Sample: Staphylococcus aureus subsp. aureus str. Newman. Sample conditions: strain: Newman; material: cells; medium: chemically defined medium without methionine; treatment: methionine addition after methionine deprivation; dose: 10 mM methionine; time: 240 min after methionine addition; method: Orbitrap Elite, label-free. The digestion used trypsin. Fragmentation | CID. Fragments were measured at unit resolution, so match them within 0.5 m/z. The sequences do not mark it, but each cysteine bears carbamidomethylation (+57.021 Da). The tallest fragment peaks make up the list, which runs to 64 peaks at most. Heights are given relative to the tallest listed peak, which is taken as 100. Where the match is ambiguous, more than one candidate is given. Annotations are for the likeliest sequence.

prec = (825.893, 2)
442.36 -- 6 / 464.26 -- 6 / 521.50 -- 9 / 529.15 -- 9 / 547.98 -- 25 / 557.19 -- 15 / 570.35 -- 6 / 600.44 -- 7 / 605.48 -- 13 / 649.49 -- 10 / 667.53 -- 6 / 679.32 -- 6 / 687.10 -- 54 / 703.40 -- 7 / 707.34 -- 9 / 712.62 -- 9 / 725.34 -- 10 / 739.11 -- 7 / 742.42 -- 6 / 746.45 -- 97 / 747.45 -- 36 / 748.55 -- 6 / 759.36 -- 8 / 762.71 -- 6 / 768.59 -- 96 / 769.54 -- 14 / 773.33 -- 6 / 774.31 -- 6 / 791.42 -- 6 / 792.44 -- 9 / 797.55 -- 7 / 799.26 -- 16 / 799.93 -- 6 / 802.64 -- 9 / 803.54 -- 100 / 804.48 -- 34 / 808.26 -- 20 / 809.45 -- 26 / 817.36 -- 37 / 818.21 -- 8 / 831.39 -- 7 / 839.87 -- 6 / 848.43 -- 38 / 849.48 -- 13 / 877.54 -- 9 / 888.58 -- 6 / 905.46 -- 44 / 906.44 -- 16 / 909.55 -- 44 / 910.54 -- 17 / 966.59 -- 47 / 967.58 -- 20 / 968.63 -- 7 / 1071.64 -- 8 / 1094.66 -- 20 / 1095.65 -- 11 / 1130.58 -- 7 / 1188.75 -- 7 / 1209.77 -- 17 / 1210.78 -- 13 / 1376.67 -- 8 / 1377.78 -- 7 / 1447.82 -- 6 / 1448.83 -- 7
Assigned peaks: -
Plausible peptides: unassigned
Measured neutral mass: 1649.771 Da